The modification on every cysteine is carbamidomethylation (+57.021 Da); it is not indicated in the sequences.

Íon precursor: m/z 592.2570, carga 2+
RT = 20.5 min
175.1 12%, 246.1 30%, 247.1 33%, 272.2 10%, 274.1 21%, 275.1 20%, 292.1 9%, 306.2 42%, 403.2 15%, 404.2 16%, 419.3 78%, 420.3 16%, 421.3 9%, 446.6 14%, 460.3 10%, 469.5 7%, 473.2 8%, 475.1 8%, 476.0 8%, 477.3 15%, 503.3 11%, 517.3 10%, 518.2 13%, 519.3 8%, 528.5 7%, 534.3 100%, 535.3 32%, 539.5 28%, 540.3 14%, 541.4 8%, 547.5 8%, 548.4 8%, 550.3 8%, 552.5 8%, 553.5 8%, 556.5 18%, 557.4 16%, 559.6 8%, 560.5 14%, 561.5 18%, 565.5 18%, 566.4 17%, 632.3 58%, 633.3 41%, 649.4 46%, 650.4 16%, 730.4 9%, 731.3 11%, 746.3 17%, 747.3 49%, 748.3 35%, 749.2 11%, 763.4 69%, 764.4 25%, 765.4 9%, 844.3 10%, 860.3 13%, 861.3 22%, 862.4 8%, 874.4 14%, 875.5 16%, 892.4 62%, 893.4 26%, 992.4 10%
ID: QYENDDLMR
How sure: strong
Other candidates: QYENDDIMR - very weak
Leucine and isoleucine cannot be told apart here.
Modified residues: none
Share of listed intensity explained: 56%
Backbone bonds with an ion: 8 of 8
Precursor neutral mass: 1182.499 Da
Order not shown by the fragments: none
Marked peaks for the first candidate: y4 (534.3), y3 (419.3), y6 (763.4), y7 (892.4), b5-H2O (632.3), b6-H2O (747.3), y5 (649.4), y2 (306.2), y7+i (893.4), y6+i (764.4), b7-NH3 (861.3), b2-H2O (274.1), y6-NH3 (746.3), y3+i (420.3), b3-NH3 (404.2), b3-H2O (403.2), b4-NH3 (518.2), b7-H2O (860.3), y1 (175.1), b4-H2O or y4-NH3 (517.3), b8-NH3 (992.4), b2 (292.1), b7-NH3+i (862.4), y8²⁺ (528.5)

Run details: Digestion was done with trypsin. Fragmentation was carried out by CID, with LTQ Orbitrap Elite as the instrument. MS2 resolution: low (0.5 m/z tolerance).